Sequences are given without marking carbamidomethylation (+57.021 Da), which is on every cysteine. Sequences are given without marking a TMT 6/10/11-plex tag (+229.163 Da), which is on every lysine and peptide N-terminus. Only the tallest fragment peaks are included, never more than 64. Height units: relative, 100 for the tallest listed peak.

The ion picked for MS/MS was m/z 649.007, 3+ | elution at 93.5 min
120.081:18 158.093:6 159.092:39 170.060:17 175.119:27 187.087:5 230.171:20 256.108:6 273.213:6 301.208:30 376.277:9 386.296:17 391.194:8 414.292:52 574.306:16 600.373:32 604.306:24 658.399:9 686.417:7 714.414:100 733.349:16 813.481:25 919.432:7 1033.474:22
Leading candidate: AIWNVVNWENVSER
P(correct): 99%
Mods: only the fixed ones; Chemical formula: C85[13C]4H134N23[15N]O25; Theoretical neutral mass: 1944.0057 Da; Intensity explained: 85%; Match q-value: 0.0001; Protein: Superoxide dismutase (sod2, Q6P980); Location: 205-218; Order not shown by the fragments: N10-V11, S12-E13
Peak identities: 714.414: b4; 414.292: b2; 159.092: immonium W; 600.373: b3; 301.208: b1; 175.119: y1; 813.481: b5; 604.306: y5; 1033.474: y8; 230.171: whole tag; 386.296: a2; 733.349: y6; 391.194: y3; 919.432: y7; 686.417: a4; 158.093: y1-NH3; 273.213: a1

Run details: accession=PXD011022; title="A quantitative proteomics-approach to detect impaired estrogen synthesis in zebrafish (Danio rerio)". Species of origin: Danio rerio. Sample conditions: material: liver; time: 21 days exposure. For digestion, trypsin was used. The instrument in this experiment was Q Exactive.